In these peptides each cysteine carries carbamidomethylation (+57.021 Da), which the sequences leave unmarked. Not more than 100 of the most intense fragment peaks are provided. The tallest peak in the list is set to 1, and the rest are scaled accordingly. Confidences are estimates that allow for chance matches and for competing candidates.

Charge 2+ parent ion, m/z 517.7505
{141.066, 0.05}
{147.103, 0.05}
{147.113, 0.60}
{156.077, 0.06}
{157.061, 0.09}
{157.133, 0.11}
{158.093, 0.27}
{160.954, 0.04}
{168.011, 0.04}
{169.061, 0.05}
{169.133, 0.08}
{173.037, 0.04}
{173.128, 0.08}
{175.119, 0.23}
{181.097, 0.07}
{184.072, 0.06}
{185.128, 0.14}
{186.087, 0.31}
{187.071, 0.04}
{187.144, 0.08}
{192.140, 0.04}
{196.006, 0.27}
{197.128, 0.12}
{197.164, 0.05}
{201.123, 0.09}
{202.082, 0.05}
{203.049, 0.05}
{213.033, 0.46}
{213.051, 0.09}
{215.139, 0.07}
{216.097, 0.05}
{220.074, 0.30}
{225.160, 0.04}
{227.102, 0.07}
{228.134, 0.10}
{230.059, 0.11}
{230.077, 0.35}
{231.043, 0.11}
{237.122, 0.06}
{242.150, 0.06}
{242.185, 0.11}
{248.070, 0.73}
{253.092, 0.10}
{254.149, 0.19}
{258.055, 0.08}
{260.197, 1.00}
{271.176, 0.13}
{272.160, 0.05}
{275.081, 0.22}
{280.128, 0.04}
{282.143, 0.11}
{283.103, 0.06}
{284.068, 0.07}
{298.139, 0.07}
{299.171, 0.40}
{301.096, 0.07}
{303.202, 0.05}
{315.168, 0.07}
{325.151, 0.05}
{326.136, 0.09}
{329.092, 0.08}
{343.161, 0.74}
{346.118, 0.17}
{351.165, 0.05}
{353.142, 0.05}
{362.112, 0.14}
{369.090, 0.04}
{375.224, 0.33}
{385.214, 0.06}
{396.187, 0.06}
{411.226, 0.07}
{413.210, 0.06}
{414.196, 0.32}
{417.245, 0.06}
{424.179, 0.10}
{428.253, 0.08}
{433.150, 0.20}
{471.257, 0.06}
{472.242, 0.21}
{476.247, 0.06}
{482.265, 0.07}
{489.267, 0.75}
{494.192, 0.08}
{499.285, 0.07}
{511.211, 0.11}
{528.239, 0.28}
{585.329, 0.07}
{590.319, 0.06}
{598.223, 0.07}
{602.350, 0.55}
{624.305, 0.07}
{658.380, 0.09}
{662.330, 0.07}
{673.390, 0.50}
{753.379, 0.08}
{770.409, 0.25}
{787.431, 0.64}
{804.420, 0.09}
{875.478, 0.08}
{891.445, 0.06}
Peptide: SCNALNDLK (99%)
Elemental formula: C41H71N13O16S; Precursor mass error: +0.2 ppm; Bonds covered: 7 of 8; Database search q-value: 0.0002; From protein: Heat shock protein 60 (MMYC01_201385, A0A175WCI9); Specificity: one end was not made by the enzyme; Stretches of unproven order: S1-C2
Identified fragments: 147.113 [y1], 157.133 [int AL-CO], 158.093 [int NA-CO], 185.128 [int AL], 186.087 [int NA], 202.082 [int ND-CO], 220.074 [a2], 228.134 [int LN], 230.059 [b2-H2O], 230.077 [int ND], 242.185 [y2-H2O], 248.070 [b2], 260.197 [y2], 275.081 [int CN], 299.171 [int NAL], 343.161 [int LND], 346.118 [int CNA], 362.112 [b3], 375.224 [y3], 385.214 [y7-H2O++], 414.196 [int ALND], 433.150 [b4], 471.257 [y4-H2O], 472.242 [y4-NH3], 489.267 [y4], 585.329 [y5-NH3], 602.350 [y5], 673.390 [y6], 770.409 [y7-NH3], 787.431 [y7]

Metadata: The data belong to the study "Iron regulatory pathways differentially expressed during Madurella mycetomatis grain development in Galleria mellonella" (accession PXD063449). The sample is from Madurella mycetomatis. Recorded for this sample: strain: MM55; material: mycelia; treatment: iron limitation; time: 7 days; medium: iron-deplete yeast nitrogen base with glucose and glutamine, pH 6.5; extract: SDS lysate, FASP tryptic digest. Protease used: trypsin. Acquired on Q Exactive with HCD.